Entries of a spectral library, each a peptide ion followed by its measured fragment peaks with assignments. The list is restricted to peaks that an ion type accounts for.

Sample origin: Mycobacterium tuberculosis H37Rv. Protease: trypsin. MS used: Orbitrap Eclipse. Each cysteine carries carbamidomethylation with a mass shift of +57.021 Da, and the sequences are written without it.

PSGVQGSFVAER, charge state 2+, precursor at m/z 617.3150
120.08  2.69 (imm. F)
157.10  20.35 (a2)
167.08  3.92 (b2-H2O)
175.12  22.56 (y1)
185.09  18.44 (b2)
201.09  5.83 (internal AE)
224.10  19.87 (b3-H2O)
226.12  3.06 (internal SGV-H2O)
228.13  5.26 (internal VQ)
242.11  41.58 (b3)
244.13  5.78 (internal SGV)
313.19  46.70 (a4)
341.18  25.93 (b4)
375.20  11.07 (y3)
438.23  7.73 (y8-H2O++)
447.23  3.21 (y8++)
469.24  7.38 (b5)
474.27  8.06 (y4)
621.34  9.98 (y5)
708.37  14.31 (y6)
765.39  88.57 (y7)
875.44  8.18 (y8-H2O)
876.43  23.58 (y8-NH3)
893.45  100.00 (y8)
992.52  13.49 (y9)
1032.52  5.67 (y10-NH3)
1049.54  64.26 (y10)
1118.56  3.98 (y11-H2O)
1119.53  6.90 (y11-NH3)
1136.57  70.17 (y11)
Reliability: near certain